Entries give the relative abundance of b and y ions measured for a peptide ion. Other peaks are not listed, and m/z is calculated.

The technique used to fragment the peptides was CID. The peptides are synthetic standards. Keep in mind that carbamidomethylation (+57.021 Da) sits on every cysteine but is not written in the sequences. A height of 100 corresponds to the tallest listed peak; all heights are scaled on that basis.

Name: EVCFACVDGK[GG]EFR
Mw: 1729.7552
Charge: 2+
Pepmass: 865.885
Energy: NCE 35
msms:
  - mz: 322.187
    intensity: 14.0
    assignment: "y2"
  - mz: 389.149
    intensity: 6.0
    assignment: "b3"
  - mz: 451.230
    intensity: 20.0
    assignment: "y3"
  - mz: 536.217
    intensity: 5.0
    assignment: "b4"
  - mz: 562.761
    intensity: 4.0
    assignment: "y8^2"
  - mz: 598.280
    intensity: 3.0
    assignment: "y9^2"
  - mz: 607.254
    intensity: 10.0
    assignment: "b5"
  - mz: 671.814
    intensity: 10.0
    assignment: "y10^2"
  - mz: 693.368
    intensity: 9.0
    assignment: "y4"
  - mz: 705.295
    intensity: 2.0
    assignment: "b11^2"
  - mz: 750.389
    intensity: 100.0
    assignment: "y5"
  - mz: 751.829
    intensity: 86.0
    assignment: "y11^2"
  - mz: 767.285
    intensity: 8.0
    assignment: "b6"
  - mz: 778.829
    intensity: 4.0
    assignment: "b12^2"
  - mz: 801.364
    intensity: 31.0
    assignment: "y12^2"
  - mz: 964.485
    intensity: 38.0
    assignment: "y7"
  - mz: 981.380
    intensity: 11.0
    assignment: "b8"
  - mz: 1038.402
    intensity: 2.0
    assignment: "b9"
  - mz: 1124.515
    intensity: 73.0
    assignment: "y8"
  - mz: 1195.552
    intensity: 49.0
    assignment: "y9"
  - mz: 1280.540
    intensity: 6.0
    assignment: "b10"
  - mz: 1342.621
    intensity: 26.0
    assignment: "y10"
  - mz: 1409.582
    intensity: 7.0
    assignment: "b11"
  - mz: 1502.651
    intensity: 3.0
    assignment: "y11"
  - mz: 1556.651
    intensity: 7.0
    assignment: "b12"

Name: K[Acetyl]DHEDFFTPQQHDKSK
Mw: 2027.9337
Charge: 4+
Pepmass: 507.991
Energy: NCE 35
msms:
  - mz: 184.752
    intensity: 1.0
    assignment: "b4^3"
  - mz: 272.117
    intensity: 1.0
    assignment: "b6^3"
  - mz: 276.624
    intensity: 5.0
    assignment: "b4^2"
  - mz: 286.140
    intensity: 3.0
    assignment: "b2"
  - mz: 290.819
    intensity: 4.0
    assignment: "y7^3"
  - mz: 323.170
    intensity: 10.0
    assignment: "y8^3"
  - mz: 334.138
    intensity: 24.0
    assignment: "b5^2"
  - mz: 354.822
    intensity: 2.0
    assignment: "b8^3"
  - mz: 356.853
    intensity: 9.0
    assignment: "y9^3"
  - mz: 362.240
    intensity: 6.0
    assignment: "y3"
  - mz: 371.696
    intensity: 1.0
    assignment: "y6^2"
  - mz: 387.173
    intensity: 5.0
    assignment: "b9^3"
  - mz: 405.875
    intensity: 8.0
    assignment: "y10^3"
  - mz: 407.672
    intensity: 22.0
    assignment: "b6^2"
  - mz: 423.199
    intensity: 12.0
    assignment: "b3"
  - mz: 429.860
    intensity: 5.0
    assignment: "b10^3"
  - mz: 435.725
    intensity: 6.0
    assignment: "y7^2"
  - mz: 454.898
    intensity: 8.0
    assignment: "y11^3"
  - mz: 472.546
    intensity: 10.0
    assignment: "b11^3"
  - mz: 477.267
    intensity: 8.0
    assignment: "y4"
  - mz: 481.206
    intensity: 28.0
    assignment: "b7^2"
  - mz: 484.251
    intensity: 94.0
    assignment: "y8^2"
  - mz: 493.241
    intensity: 11.0
    assignment: "y12^3"
  - mz: 518.232
    intensity: 6.0
    assignment: "b12^3"
  - mz: 531.730
    intensity: 25.0
    assignment: "b8^2"
  - mz: 534.775
    intensity: 100.0
    assignment: "y9^2"
  - mz: 536.255
    intensity: 9.0
    assignment: "y13^3"
  - mz: 552.241
    intensity: 4.0
    assignment: "b4"
  - mz: 556.574
    intensity: 4.0
    assignment: "b13^3"
  - mz: 580.256
    intensity: 1.0
    assignment: "b9^2"
  - mz: 581.941
    intensity: 9.0
    assignment: "y14^3"
  - mz: 599.273
    intensity: 28.0
    assignment: "b14^3"
  - mz: 608.309
    intensity: 62.0
    assignment: "y10^2"
  - mz: 614.326
    intensity: 6.0
    assignment: "y5"
  - mz: 620.283
    intensity: 6.0
    assignment: "y15^3"
  - mz: 628.283
    intensity: 8.0
    assignment: "b15^3"
  - mz: 644.286
    intensity: 3.0
    assignment: "b10^2"
  - mz: 667.268
    intensity: 23.0
    assignment: "b5"
  - mz: 681.844
    intensity: 16.0
    assignment: "y11^2"
  - mz: 708.315
    intensity: 2.0
    assignment: "b11^2"
  - mz: 739.357
    intensity: 7.0
    assignment: "y12^2"
  - mz: 742.384
    intensity: 3.0
    assignment: "y6"
  - mz: 776.844
    intensity: 2.0
    assignment: "b12^2"
  - mz: 803.878
    intensity: 4.0
    assignment: "y13^2"
  - mz: 814.337
    intensity: 26.0
    assignment: "b6"
  - mz: 870.443
    intensity: 3.0
    assignment: "y7"
  - mz: 961.405
    intensity: 7.0
    assignment: "b7"
  - mz: 1062.453
    intensity: 2.0
    assignment: "b8"

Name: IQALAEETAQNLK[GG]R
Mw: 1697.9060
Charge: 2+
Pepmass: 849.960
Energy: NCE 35
msms:
  - mz: 242.150
    intensity: 5.0
    assignment: "b2"
  - mz: 313.187
    intensity: 42.0
    assignment: "b3"
  - mz: 417.257
    intensity: 42.0
    assignment: "y2"
  - mz: 426.271
    intensity: 10.0
    assignment: "b4"
  - mz: 472.767
    intensity: 2.0
    assignment: "y7^2"
  - mz: 497.308
    intensity: 10.0
    assignment: "b5"
  - mz: 530.341
    intensity: 26.0
    assignment: "y3"
  - mz: 537.289
    intensity: 2.0
    assignment: "y8^2"
  - mz: 601.810
    intensity: 5.0
    assignment: "y9^2"
  - mz: 626.351
    intensity: 25.0
    assignment: "b6"
  - mz: 637.328
    intensity: 6.0
    assignment: "y10^2"
  - mz: 644.384
    intensity: 100.0
    assignment: "y4"
  - mz: 693.870
    intensity: 24.0
    assignment: "y11^2"
  - mz: 729.389
    intensity: 75.0
    assignment: "y12^2"
  - mz: 755.393
    intensity: 45.0
    assignment: "b7"
  - mz: 772.442
    intensity: 81.0
    assignment: "y5"
  - mz: 793.418
    intensity: 32.0
    assignment: "y13^2"
  - mz: 843.480
    intensity: 47.0
    assignment: "y6"
  - mz: 856.441
    intensity: 3.0
    assignment: "b8"
  - mz: 927.478
    intensity: 31.0
    assignment: "b9"
  - mz: 944.527
    intensity: 98.0
    assignment: "y7"
  - mz: 1055.537
    intensity: 34.0
    assignment: "b10"
  - mz: 1073.570
    intensity: 83.0
    assignment: "y8"
  - mz: 1169.580
    intensity: 10.0
    assignment: "b11"
  - mz: 1202.612
    intensity: 85.0
    assignment: "y9"
  - mz: 1273.650
    intensity: 81.0
    assignment: "y10"
  - mz: 1282.664
    intensity: 21.0
    assignment: "b12"
  - mz: 1386.734
    intensity: 17.0
    assignment: "y11"
  - mz: 1457.771
    intensity: 16.0
    assignment: "y12"
  - mz: 1524.802
    intensity: 29.0
    assignment: "b13"

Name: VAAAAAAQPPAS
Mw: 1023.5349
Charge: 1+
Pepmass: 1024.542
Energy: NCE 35
msms:
  - mz: 371.193
    intensity: 25.0
    assignment: "y4"
  - mz: 384.224
    intensity: 3.0
    assignment: "b5"
  - mz: 455.261
    intensity: 9.0
    assignment: "b6"
  - mz: 499.251
    intensity: 5.0
    assignment: "y5"
  - mz: 526.298
    intensity: 17.0
    assignment: "b7"
  - mz: 570.288
    intensity: 2.0
    assignment: "y6"
  - mz: 641.325
    intensity: 2.0
    assignment: "y7"
  - mz: 654.357
    intensity: 100.0
    assignment: "b8"
  - mz: 751.410
    intensity: 6.0
    assignment: "b9"
  - mz: 919.500
    intensity: 16.0
    assignment: "b11"

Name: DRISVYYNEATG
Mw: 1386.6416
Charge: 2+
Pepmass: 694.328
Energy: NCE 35
msms:
  - mz: 248.124
    intensity: 1.0
    assignment: "y3"
  - mz: 272.135
    intensity: 4.0
    assignment: "b2"
  - mz: 367.695
    intensity: 1.0
    assignment: "b6^2"
  - mz: 377.167
    intensity: 2.0
    assignment: "y4"
  - mz: 385.219
    intensity: 4.0
    assignment: "b3"
  - mz: 472.251
    intensity: 3.0
    assignment: "b4"
  - mz: 491.210
    intensity: 7.0
    assignment: "y5"
  - mz: 506.248
    intensity: 3.0
    assignment: "b8^2"
  - mz: 570.770
    intensity: 8.0
    assignment: "b9^2"
  - mz: 571.320
    intensity: 31.0
    assignment: "b5"
  - mz: 606.288
    intensity: 16.0
    assignment: "b10^2"
  - mz: 636.815
    intensity: 100.0
    assignment: "y11^2"
  - mz: 654.273
    intensity: 14.0
    assignment: "y6"
  - mz: 656.812
    intensity: 38.0
    assignment: "b11^2"
  - mz: 734.383
    intensity: 18.0
    assignment: "b6"
  - mz: 817.336
    intensity: 30.0
    assignment: "y7"
  - mz: 897.446
    intensity: 17.0
    assignment: "b7"
  - mz: 916.405
    intensity: 4.0
    assignment: "y8"
  - mz: 1003.437
    intensity: 3.0
    assignment: "y9"
  - mz: 1011.489
    intensity: 6.0
    assignment: "b8"
  - mz: 1116.521
    intensity: 2.0
    assignment: "y10"
  - mz: 1140.532
    intensity: 10.0
    assignment: "b9"
  - mz: 1211.569
    intensity: 22.0
    assignment: "b10"

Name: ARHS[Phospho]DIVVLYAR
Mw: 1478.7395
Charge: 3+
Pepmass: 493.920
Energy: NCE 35
msms:
  - mz: 175.119
    intensity: 6.0
    assignment: "y1"
  - mz: 183.106
    intensity: 2.0
    assignment: "b3^2"
  - mz: 228.146
    intensity: 5.0
    assignment: "b2"
  - mz: 246.156
    intensity: 6.0
    assignment: "y2"
  - mz: 261.655
    intensity: 5.0
    assignment: "y4^2"
  - mz: 311.190
    intensity: 9.0
    assignment: "y5^2"
  - mz: 324.118
    intensity: 7.0
    assignment: "b5^2"
  - mz: 360.724
    intensity: 9.0
    assignment: "y6^2"
  - mz: 365.204
    intensity: 2.0
    assignment: "b3"
  - mz: 380.661
    intensity: 46.0
    assignment: "b6^2"
  - mz: 409.219
    intensity: 45.0
    assignment: "y3"
  - mz: 417.266
    intensity: 4.0
    assignment: "y7^2"
  - mz: 430.195
    intensity: 100.0
    assignment: "b7^2"
  - mz: 474.779
    intensity: 20.0
    assignment: "y8^2"
  - mz: 479.729
    intensity: 64.0
    assignment: "b8^2"
  - mz: 522.303
    intensity: 48.0
    assignment: "y4"
  - mz: 532.203
    intensity: 2.0
    assignment: "b4"
  - mz: 536.271
    intensity: 34.0
    assignment: "b9^2"
  - mz: 558.278
    intensity: 6.0
    assignment: "y9^2"
  - mz: 617.803
    intensity: 6.0
    assignment: "b10^2"
  - mz: 621.372
    intensity: 53.0
    assignment: "y5"
  - mz: 626.808
    intensity: 8.0
    assignment: "y10^2"
  - mz: 647.230
    intensity: 4.0
    assignment: "b5"
  - mz: 653.321
    intensity: 2.0
    assignment: "b11^2"
  - mz: 720.440
    intensity: 17.0
    assignment: "y6"
  - mz: 760.314
    intensity: 24.0
    assignment: "b6"
  - mz: 833.524
    intensity: 2.0
    assignment: "y7"
  - mz: 859.382
    intensity: 11.0
    assignment: "b7"
  - mz: 958.451
    intensity: 3.0
    assignment: "b8"

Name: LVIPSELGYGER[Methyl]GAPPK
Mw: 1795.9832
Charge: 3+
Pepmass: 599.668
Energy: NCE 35
msms:
  - mz: 213.160
    intensity: 8.0
    assignment: "b2"
  - mz: 326.244
    intensity: 6.0
    assignment: "b3"
  - mz: 736.381
    intensity: 100.0
    assignment: "y14^2"
  - mz: 792.923
    intensity: 32.0
    assignment: "y15^2"

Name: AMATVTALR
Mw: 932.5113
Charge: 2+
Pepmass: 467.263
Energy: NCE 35
msms:
  - mz: 175.119
    intensity: 28.0
    assignment: "y1"
  - mz: 203.085
    intensity: 35.0
    assignment: "b2"
  - mz: 274.122
    intensity: 16.0
    assignment: "b3"
  - mz: 288.203
    intensity: 10.0
    assignment: "y2"
  - mz: 330.706
    intensity: 3.0
    assignment: "y6^2"
  - mz: 359.240
    intensity: 20.0
    assignment: "y3"
  - mz: 366.224
    intensity: 9.0
    assignment: "y7^2"
  - mz: 375.170
    intensity: 20.0
    assignment: "b4"
  - mz: 431.744
    intensity: 5.0
    assignment: "y8^2"
  - mz: 460.288
    intensity: 73.0
    assignment: "y4"
  - mz: 474.238
    intensity: 15.0
    assignment: "b5"
  - mz: 559.356
    intensity: 36.0
    assignment: "y5"
  - mz: 575.286
    intensity: 9.0
    assignment: "b6"
  - mz: 646.323
    intensity: 5.0
    assignment: "b7"
  - mz: 660.404
    intensity: 41.0
    assignment: "y6"
  - mz: 731.441
    intensity: 100.0
    assignment: "y7"
  - mz: 759.407
    intensity: 3.0
    assignment: "b8"

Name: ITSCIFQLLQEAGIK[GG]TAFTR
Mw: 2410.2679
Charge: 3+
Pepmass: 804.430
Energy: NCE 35
msms:
  - mz: 247.640
    intensity: 4.0
    assignment: "y4^2"
  - mz: 276.167
    intensity: 9.0
    assignment: "y2"
  - mz: 419.233
    intensity: 24.0
    assignment: "y6^2"
  - mz: 423.235
    intensity: 27.0
    assignment: "y3"
  - mz: 462.202
    intensity: 9.0
    assignment: "b4"
  - mz: 475.775
    intensity: 10.0
    assignment: "y7^2"
  - mz: 494.272
    intensity: 22.0
    assignment: "y4"
  - mz: 504.285
    intensity: 42.0
    assignment: "y8^2"
  - mz: 539.804
    intensity: 22.0
    assignment: "y9^2"
  - mz: 575.286
    intensity: 14.0
    assignment: "b5"
  - mz: 595.320
    intensity: 67.0
    assignment: "y5"
  - mz: 604.325
    intensity: 21.0
    assignment: "y10^2"
  - mz: 668.354
    intensity: 24.0
    assignment: "y11^2"
  - mz: 722.354
    intensity: 19.0
    assignment: "b6"
  - mz: 724.896
    intensity: 76.0
    assignment: "y12^2"
  - mz: 781.438
    intensity: 35.0
    assignment: "y13^2"
  - mz: 837.458
    intensity: 95.0
    assignment: "y6"
  - mz: 845.468
    intensity: 49.0
    assignment: "y14^2"
  - mz: 850.413
    intensity: 11.0
    assignment: "b7"
  - mz: 919.002
    intensity: 100.0
    assignment: "y15^2"
  - mz: 950.542
    intensity: 10.0
    assignment: "y7"
  - mz: 959.509
    intensity: 3.0
    assignment: "b16^2"
  - mz: 963.497
    intensity: 16.0
    assignment: "b8"
  - mz: 975.544
    intensity: 38.0
    assignment: "y16^2"
  - mz: 995.027
    intensity: 4.0
    assignment: "b17^2"
  - mz: 1007.563
    intensity: 39.0
    assignment: "y8"
  - mz: 1068.562
    intensity: 3.0
    assignment: "b18^2"
  - mz: 1076.581
    intensity: 12.0
    assignment: "b9"
  - mz: 1078.600
    intensity: 19.0
    assignment: "y9"
  - mz: 1119.085
    intensity: 6.0
    assignment: "b19^2"
  - mz: 1149.599
    intensity: 11.0
    assignment: "y19^2"
  - mz: 1204.639
    intensity: 6.0
    assignment: "b10"
  - mz: 1207.643
    intensity: 12.0
    assignment: "y10"
  - mz: 1333.682
    intensity: 5.0
    assignment: "b11"
  - mz: 1335.702
    intensity: 8.0
    assignment: "y11"
  - mz: 1404.719
    intensity: 7.0
    assignment: "b12"
  - mz: 1448.786
    intensity: 3.0
    assignment: "y12"
  - mz: 1461.741
    intensity: 5.0
    assignment: "b13"
  - mz: 1561.870
    intensity: 2.0
    assignment: "y13"
  - mz: 1574.825
    intensity: 3.0
    assignment: "b14"

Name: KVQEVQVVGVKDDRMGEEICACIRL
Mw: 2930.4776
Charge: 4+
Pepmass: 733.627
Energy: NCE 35
msms:
  - mz: 228.171
    intensity: 3.0
    assignment: "b2"
  - mz: 243.140
    intensity: 1.0
    assignment: "b4^2"
  - mz: 288.203
    intensity: 4.0
    assignment: "y2"
  - mz: 356.229
    intensity: 3.0
    assignment: "b3"
  - mz: 356.703
    intensity: 7.0
    assignment: "b6^2"
  - mz: 396.696
    intensity: 1.0
    assignment: "y6^2"
  - mz: 401.287
    intensity: 4.0
    assignment: "y3"
  - mz: 406.237
    intensity: 3.0
    assignment: "b7^2"
  - mz: 437.254
    intensity: 1.0
    assignment: "b12^3"
  - mz: 453.238
    intensity: 2.0
    assignment: "y7^2"
  - mz: 455.771
    intensity: 3.0
    assignment: "b8^2"
  - mz: 475.596
    intensity: 2.0
    assignment: "b13^3"
  - mz: 484.282
    intensity: 3.0
    assignment: "b9^2"
  - mz: 485.272
    intensity: 4.0
    assignment: "b4"
  - mz: 503.244
    intensity: 6.0
    assignment: "y12^3"
  - mz: 517.760
    intensity: 2.0
    assignment: "y8^2"
  - mz: 527.630
    intensity: 2.0
    assignment: "b14^3"
  - mz: 533.816
    intensity: 4.0
    assignment: "b10^2"
  - mz: 541.586
    intensity: 3.0
    assignment: "y13^3"
  - mz: 561.318
    intensity: 9.0
    assignment: "y4"
  - mz: 571.310
    intensity: 2.0
    assignment: "b15^3"
  - mz: 579.929
    intensity: 2.0
    assignment: "y14^3"
  - mz: 582.281
    intensity: 3.0
    assignment: "y9^2"
  - mz: 584.340
    intensity: 7.0
    assignment: "b5"
  - mz: 590.317
    intensity: 3.0
    assignment: "b16^3"
  - mz: 597.864
    intensity: 3.0
    assignment: "b11^2"
  - mz: 610.792
    intensity: 4.0
    assignment: "y10^2"
  - mz: 622.627
    intensity: 8.0
    assignment: "y15^3"
  - mz: 632.355
    intensity: 23.0
    assignment: "y5"
  - mz: 633.332
    intensity: 12.0
    assignment: "b17^3"
  - mz: 655.377
    intensity: 10.0
    assignment: "b12^2"
  - mz: 674.657
    intensity: 21.0
    assignment: "y17^3"
  - mz: 676.312
    intensity: 11.0
    assignment: "y11^2"
  - mz: 707.680
    intensity: 23.0
    assignment: "y18^3"
  - mz: 712.399
    intensity: 31.0
    assignment: "b6"
  - mz: 714.040
    intensity: 13.0
    assignment: "b19^3"
  - mz: 740.703
    intensity: 4.0
    assignment: "y19^3"
  - mz: 754.363
    intensity: 16.0
    assignment: "y12^2"
  - mz: 767.384
    intensity: 6.0
    assignment: "b20^3"
  - mz: 783.389
    intensity: 15.0
    assignment: "y20^3"
  - mz: 790.941
    intensity: 5.0
    assignment: "b14^2"
  - mz: 792.385
    intensity: 27.0
    assignment: "y6"
  - mz: 811.467
    intensity: 41.0
    assignment: "b7"
  - mz: 816.412
    intensity: 25.0
    assignment: "y21^3"
  - mz: 844.407
    intensity: 4.0
    assignment: "b22^3"
  - mz: 856.462
    intensity: 4.0
    assignment: "b15^2"
  - mz: 859.426
    intensity: 33.0
    assignment: "y22^3"
  - mz: 869.389
    intensity: 44.0
    assignment: "y14^2"
  - mz: 882.101
    intensity: 5.0
    assignment: "b23^3"
  - mz: 884.972
    intensity: 2.0
    assignment: "b16^2"
  - mz: 902.112
    intensity: 54.0
    assignment: "y23^3"
  - mz: 905.470
    intensity: 20.0
    assignment: "y7"
  - mz: 910.536
    intensity: 7.0
    assignment: "b8"
  - mz: 933.437
    intensity: 38.0
    assignment: "y15^2"
  - mz: 935.135
    intensity: 100.0
    assignment: "y24^3"
  - mz: 949.494
    intensity: 6.0
    assignment: "b17^2"
  - mz: 967.557
    intensity: 10.0
    assignment: "b9"
  - mz: 982.971
    intensity: 8.0
    assignment: "y16^2"
  - mz: 1011.482
    intensity: 86.0
    assignment: "y17^2"
  - mz: 1014.015
    intensity: 9.0
    assignment: "b18^2"
  - mz: 1034.512
    intensity: 22.0
    assignment: "y8"
  - mz: 1061.016
    intensity: 37.0
    assignment: "y18^2"
  - mz: 1066.625
    intensity: 8.0
    assignment: "b10"
  - mz: 1070.557
    intensity: 4.0
    assignment: "b19^2"
  - mz: 1110.550
    intensity: 17.0
    assignment: "y19^2"
  - mz: 1174.580
    intensity: 10.0
    assignment: "y20^2"
  - mz: 1186.091
    intensity: 1.0
    assignment: "b21^2"
  - mz: 1220.576
    intensity: 2.0
    assignment: "y10"
  - mz: 1224.114
    intensity: 4.0
    assignment: "y21^2"
  - mz: 1266.106
    intensity: 2.0
    assignment: "b22^2"
  - mz: 1288.635
    intensity: 7.0
    assignment: "y22^2"
  - mz: 1351.617
    intensity: 1.0
    assignment: "y11"
  - mz: 1352.664
    intensity: 2.0
    assignment: "y23^2"

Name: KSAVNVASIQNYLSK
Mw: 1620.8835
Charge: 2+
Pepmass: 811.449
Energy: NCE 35
msms:
  - mz: 234.145
    intensity: 2.0
    assignment: "y2"
  - mz: 347.229
    intensity: 11.0
    assignment: "y3"
  - mz: 386.240
    intensity: 2.0
    assignment: "b4"
  - mz: 433.243
    intensity: 1.0
    assignment: "y7^2"
  - mz: 435.756
    intensity: 2.0
    assignment: "b9^2"
  - mz: 476.759
    intensity: 1.0
    assignment: "y8^2"
  - mz: 500.283
    intensity: 48.0
    assignment: "b5"
  - mz: 510.292
    intensity: 8.0
    assignment: "y4"
  - mz: 512.277
    intensity: 3.0
    assignment: "y9^2"
  - mz: 556.807
    intensity: 5.0
    assignment: "b11^2"
  - mz: 561.811
    intensity: 14.0
    assignment: "y10^2"
  - mz: 599.351
    intensity: 53.0
    assignment: "b6"
  - mz: 618.833
    intensity: 3.0
    assignment: "y11^2"
  - mz: 624.335
    intensity: 20.0
    assignment: "y5"
  - mz: 638.338
    intensity: 3.0
    assignment: "b12^2"
  - mz: 668.367
    intensity: 5.0
    assignment: "y12^2"
  - mz: 670.388
    intensity: 40.0
    assignment: "b7"
  - mz: 694.880
    intensity: 7.0
    assignment: "b13^2"
  - mz: 703.886
    intensity: 5.0
    assignment: "y13^2"
  - mz: 738.396
    intensity: 13.0
    assignment: "b14^2"
  - mz: 747.402
    intensity: 18.0
    assignment: "y14^2"
  - mz: 752.394
    intensity: 36.0
    assignment: "y6"
  - mz: 757.420
    intensity: 16.0
    assignment: "b8"
  - mz: 865.478
    intensity: 19.0
    assignment: "y7"
  - mz: 870.504
    intensity: 18.0
    assignment: "b9"
  - mz: 952.510
    intensity: 48.0
    assignment: "y8"
  - mz: 998.563
    intensity: 17.0
    assignment: "b10"
  - mz: 1023.547
    intensity: 100.0
    assignment: "y9"
  - mz: 1112.606
    intensity: 9.0
    assignment: "b11"
  - mz: 1122.615
    intensity: 98.0
    assignment: "y10"
  - mz: 1236.658
    intensity: 1.0
    assignment: "y11"
  - mz: 1275.669
    intensity: 9.0
    assignment: "b12"
  - mz: 1335.727
    intensity: 2.0
    assignment: "y12"
  - mz: 1388.753
    intensity: 12.0
    assignment: "b13"
  - mz: 1475.785
    intensity: 7.0
    assignment: "b14"
  - mz: 1493.796
    intensity: 2.0
    assignment: "y14"

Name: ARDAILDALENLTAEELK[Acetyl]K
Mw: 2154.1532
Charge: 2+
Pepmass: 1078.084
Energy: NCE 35
msms:
  - mz: 317.218
    intensity: 5.0
    assignment: "y2"
  - mz: 343.172
    intensity: 5.0
    assignment: "b3"
  - mz: 414.210
    intensity: 3.0
    assignment: "b4"
  - mz: 430.302
    intensity: 8.0
    assignment: "y3"
  - mz: 527.294
    intensity: 7.0
    assignment: "b5"
  - mz: 544.303
    intensity: 1.0
    assignment: "y9^2"
  - mz: 559.345
    intensity: 10.0
    assignment: "y4"
  - mz: 640.378
    intensity: 11.0
    assignment: "b6"
  - mz: 648.351
    intensity: 2.0
    assignment: "b12^2"
  - mz: 688.388
    intensity: 8.0
    assignment: "y5"
  - mz: 734.394
    intensity: 1.0
    assignment: "b14^2"
  - mz: 755.405
    intensity: 100.0
    assignment: "b7"
  - mz: 759.425
    intensity: 13.0
    assignment: "y6"
  - mz: 798.915
    intensity: 3.0
    assignment: "b15^2"
  - mz: 826.442
    intensity: 12.0
    assignment: "b8"
  - mz: 860.472
    intensity: 17.0
    assignment: "y7"
  - mz: 863.436
    intensity: 2.0
    assignment: "b16^2"
  - mz: 939.526
    intensity: 21.0
    assignment: "b9"
  - mz: 973.556
    intensity: 8.0
    assignment: "y8"
  - mz: 1005.031
    intensity: 6.0
    assignment: "b18^2"
  - mz: 1042.565
    intensity: 2.0
    assignment: "y18^2"
  - mz: 1068.568
    intensity: 28.0
    assignment: "b10"
  - mz: 1087.599
    intensity: 8.0
    assignment: "y9"
  - mz: 1182.611
    intensity: 12.0
    assignment: "b11"
  - mz: 1216.642
    intensity: 11.0
    assignment: "y10"
  - mz: 1295.695
    intensity: 22.0
    assignment: "b12"
  - mz: 1329.726
    intensity: 6.0
    assignment: "y11"
  - mz: 1396.743
    intensity: 14.0
    assignment: "b13"
  - mz: 1400.763
    intensity: 68.0
    assignment: "y12"
  - mz: 1467.780
    intensity: 14.0
    assignment: "b14"
  - mz: 1515.790
    intensity: 9.0
    assignment: "y13"
  - mz: 1596.823
    intensity: 20.0
    assignment: "b15"
  - mz: 1628.874
    intensity: 6.0
    assignment: "y14"
  - mz: 1725.865
    intensity: 17.0
    assignment: "b16"
  - mz: 1812.995
    intensity: 7.0
    assignment: "y16"
  - mz: 1838.949
    intensity: 18.0
    assignment: "b17"
  - mz: 1928.022
    intensity: 2.0
    assignment: "y17"

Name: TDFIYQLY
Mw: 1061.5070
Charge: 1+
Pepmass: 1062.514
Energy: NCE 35
msms:
  - mz: 364.150
    intensity: 3.0
    assignment: "b3"
  - mz: 423.224
    intensity: 3.0
    assignment: "y3"
  - mz: 477.234
    intensity: 4.0
    assignment: "b4"
  - mz: 586.287
    intensity: 6.0
    assignment: "y4"
  - mz: 640.298
    intensity: 7.0
    assignment: "b5"
  - mz: 699.371
    intensity: 2.0
    assignment: "y5"
  - mz: 768.356
    intensity: 22.0
    assignment: "b6"
  - mz: 846.440
    intensity: 6.0
    assignment: "y6"
  - mz: 881.440
    intensity: 100.0
    assignment: "b7"